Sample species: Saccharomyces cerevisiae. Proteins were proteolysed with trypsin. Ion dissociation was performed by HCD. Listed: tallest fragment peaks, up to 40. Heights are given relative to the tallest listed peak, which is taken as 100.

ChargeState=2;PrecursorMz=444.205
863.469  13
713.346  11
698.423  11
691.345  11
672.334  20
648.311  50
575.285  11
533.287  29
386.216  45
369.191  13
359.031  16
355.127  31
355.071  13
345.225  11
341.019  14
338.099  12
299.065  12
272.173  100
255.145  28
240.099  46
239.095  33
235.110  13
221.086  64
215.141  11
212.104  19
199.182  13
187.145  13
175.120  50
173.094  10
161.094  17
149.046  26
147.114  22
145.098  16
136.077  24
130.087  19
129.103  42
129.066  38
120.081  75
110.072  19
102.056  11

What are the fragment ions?
  175.120 y(1) +R
  272.173 y(2) +P
  386.216 y(3) +N
  533.287 y(4) +F
  648.311 y(5) +D
  240.099 b(2) +[Gln->pyro-Glu]-QQ
  355.127 b(3) +D
  255.145 y(2)-NH3
  369.191 y(3)-NH3
  338.099 b(3)-NH3
  212.104 a(2)
  120.081 imm. F

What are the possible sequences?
{"[Gln->pyro-Glu]-QQDFNPR": "99%"}

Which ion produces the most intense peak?
The ion y(2) accounts for m/z 272.173: the last 2 residues (PR), charge 1+.